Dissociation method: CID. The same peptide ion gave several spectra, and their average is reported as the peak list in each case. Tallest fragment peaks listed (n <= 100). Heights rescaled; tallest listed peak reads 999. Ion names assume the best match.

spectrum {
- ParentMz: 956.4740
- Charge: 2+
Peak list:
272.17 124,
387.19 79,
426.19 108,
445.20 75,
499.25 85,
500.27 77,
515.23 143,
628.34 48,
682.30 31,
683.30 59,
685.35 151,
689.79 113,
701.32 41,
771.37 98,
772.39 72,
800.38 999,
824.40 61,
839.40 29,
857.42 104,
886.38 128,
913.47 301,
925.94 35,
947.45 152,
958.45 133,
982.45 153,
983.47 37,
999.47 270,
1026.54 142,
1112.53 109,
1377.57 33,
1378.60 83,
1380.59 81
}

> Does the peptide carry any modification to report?
Affirmative: deamidation on N12.

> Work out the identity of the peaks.
  272.17 y2
  387.19 y3
  500.27 y4
  628.34 y5
  685.35 y6
  800.38 y7
  913.47 y8
  1026.54 y9
  499.25 b5
  771.37 b8
  886.38 b9
  999.47 b10
  1112.53 b11
  682.30 b7-H2O
  683.30 b7-NH3
  982.45 b10-NH3
  947.45 prec-H2O^2
  772.39 b8 iso1
  983.47 b10-NH3 iso1

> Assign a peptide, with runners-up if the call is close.
AQALDSNADIIN[Deamidated]GQIDPR
Match confidence: 99%